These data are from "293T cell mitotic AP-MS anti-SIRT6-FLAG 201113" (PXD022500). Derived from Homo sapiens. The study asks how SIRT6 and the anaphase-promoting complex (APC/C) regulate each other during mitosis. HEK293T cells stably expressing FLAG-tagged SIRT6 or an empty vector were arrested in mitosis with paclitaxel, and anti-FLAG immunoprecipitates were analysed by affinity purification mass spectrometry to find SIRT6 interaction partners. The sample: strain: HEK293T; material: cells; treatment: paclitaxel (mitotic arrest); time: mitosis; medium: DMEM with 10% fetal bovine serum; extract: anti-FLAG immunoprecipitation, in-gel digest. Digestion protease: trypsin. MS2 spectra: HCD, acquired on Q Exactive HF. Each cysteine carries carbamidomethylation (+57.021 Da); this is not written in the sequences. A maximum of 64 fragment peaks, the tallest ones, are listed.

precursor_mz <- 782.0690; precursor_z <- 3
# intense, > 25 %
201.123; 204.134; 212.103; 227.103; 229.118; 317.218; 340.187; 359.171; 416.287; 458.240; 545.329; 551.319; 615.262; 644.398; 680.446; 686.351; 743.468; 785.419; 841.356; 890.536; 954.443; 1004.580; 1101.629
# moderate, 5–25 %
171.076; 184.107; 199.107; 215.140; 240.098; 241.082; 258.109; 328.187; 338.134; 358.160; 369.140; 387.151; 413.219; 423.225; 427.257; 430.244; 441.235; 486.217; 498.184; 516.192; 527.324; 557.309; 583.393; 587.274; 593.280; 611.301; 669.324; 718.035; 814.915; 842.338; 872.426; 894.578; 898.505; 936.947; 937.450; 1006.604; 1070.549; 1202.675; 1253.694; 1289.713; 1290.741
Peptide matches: no confident match